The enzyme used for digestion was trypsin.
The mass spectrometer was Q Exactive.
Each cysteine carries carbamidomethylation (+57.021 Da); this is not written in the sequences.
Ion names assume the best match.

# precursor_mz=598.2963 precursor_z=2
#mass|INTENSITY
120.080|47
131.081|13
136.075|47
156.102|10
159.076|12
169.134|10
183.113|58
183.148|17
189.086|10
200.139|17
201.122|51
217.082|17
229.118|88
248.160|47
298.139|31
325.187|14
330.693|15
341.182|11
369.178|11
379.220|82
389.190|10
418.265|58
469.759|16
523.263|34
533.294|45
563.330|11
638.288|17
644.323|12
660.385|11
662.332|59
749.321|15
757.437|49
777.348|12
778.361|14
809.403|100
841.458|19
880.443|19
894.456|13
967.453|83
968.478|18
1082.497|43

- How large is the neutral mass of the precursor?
  A neutral mass of 1194.578 Da follows from (m/z − 1.00728) × 2.

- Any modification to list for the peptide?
  No.

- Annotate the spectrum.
  120.080 is imm(F); 131.081 is int SA-CO; 159.076 is int SA; 201.122 is a2; 229.118 is b2; 248.160 is y2; 298.139 is b3-H2O; 369.178 is b4-H2O; 418.265 is y4; 533.294 is y5; 644.323 is y6-H2O; 662.332 is y6; 809.403 is y7; 880.443 is y8; 1082.497 is y10

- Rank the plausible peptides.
  LDSAFEDGLTK
Posterior probability: 0.99